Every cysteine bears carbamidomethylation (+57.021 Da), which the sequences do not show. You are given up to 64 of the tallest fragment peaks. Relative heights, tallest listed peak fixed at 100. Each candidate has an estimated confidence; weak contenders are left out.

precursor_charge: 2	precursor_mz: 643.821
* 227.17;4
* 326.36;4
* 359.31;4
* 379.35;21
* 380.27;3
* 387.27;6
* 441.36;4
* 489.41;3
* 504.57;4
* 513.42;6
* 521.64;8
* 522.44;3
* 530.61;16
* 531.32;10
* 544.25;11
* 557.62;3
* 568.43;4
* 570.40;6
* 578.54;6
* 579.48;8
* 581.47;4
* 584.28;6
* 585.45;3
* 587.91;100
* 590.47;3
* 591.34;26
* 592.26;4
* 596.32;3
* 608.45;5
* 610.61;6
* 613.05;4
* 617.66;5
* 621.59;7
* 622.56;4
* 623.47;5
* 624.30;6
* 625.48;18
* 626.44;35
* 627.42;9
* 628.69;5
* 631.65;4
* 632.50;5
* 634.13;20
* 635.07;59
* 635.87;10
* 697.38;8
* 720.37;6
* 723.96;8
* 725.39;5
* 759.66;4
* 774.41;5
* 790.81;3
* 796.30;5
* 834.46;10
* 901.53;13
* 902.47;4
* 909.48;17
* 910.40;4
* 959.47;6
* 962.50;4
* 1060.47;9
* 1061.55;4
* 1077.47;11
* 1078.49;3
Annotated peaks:
  544.25 y4
  774.41 y6 +ET
  1060.47 y9 +TGQ
  530.61 y9++
  227.17 b2 +LL
  513.42 b5 +TGQ
  624.30 b6-H2O
  625.48 b6-NH3
  725.39 b7-H2O
  635.07 precursor-H2O++
  1061.55 y9 M+1
Peptide: LLTGQETPHYQ
How sure: near certain, 99%
Explained intensity: 23%
Cleavages seen: 3 of 10
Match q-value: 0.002
Precursor neutral mass: 1285.627 Da

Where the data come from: organism=Magallana gigas. Recorded for this sample: material: gill mitochondria; extract: phosphoprotein-enriched mitochondrial proteins. The proteins were cleaved with trypsin. Fragments were measured at unit resolution, so match them within 0.5 m/z.